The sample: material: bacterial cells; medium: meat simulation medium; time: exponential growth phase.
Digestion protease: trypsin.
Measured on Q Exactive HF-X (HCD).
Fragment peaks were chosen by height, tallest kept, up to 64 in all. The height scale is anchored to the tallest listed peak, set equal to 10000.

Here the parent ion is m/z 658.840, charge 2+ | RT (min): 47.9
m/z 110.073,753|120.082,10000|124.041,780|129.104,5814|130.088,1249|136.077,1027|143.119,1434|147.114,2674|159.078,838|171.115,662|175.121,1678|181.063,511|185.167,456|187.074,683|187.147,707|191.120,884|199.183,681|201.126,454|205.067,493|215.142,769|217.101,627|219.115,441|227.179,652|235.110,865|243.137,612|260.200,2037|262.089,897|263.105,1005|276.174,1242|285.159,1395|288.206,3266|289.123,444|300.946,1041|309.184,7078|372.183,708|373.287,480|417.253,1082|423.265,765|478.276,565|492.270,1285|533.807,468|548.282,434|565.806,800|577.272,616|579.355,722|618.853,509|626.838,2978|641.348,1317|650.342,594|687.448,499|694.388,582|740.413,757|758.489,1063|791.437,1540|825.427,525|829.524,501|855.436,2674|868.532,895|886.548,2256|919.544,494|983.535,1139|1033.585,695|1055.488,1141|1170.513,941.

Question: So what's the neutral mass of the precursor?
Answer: In daltons, 1315.665, from (m/z − 1.00728) × 2.

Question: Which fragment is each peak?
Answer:
immonium F	120.082
y1-H2O	129.104
y1-NH3	130.088
immonium Y	136.077
y1	147.114
a2	159.078
b2	187.074
y2	260.200
y4	478.276
y8^2	492.270
y9-CH4SO^2	533.807
y9^2	565.806
b5	577.272
precursor-CH4SO^2	626.838
y6	740.413
y7-CH4SO	791.437
y7	855.436
y8	983.535

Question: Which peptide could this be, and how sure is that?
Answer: DAFKDVYAM[+15.9949]LK
ID confidence: 0.99
Lower-ranked matches: n/a
Further peaks fit a co-eluting peptide: GINM[+15.9949]GAANSILIK/2 at m/z 659.37, with b2 171.115, b3 285.159, y3 373.287, y6 687.448, y7 758.489, y8 829.524, y9 886.548, y10 1033.585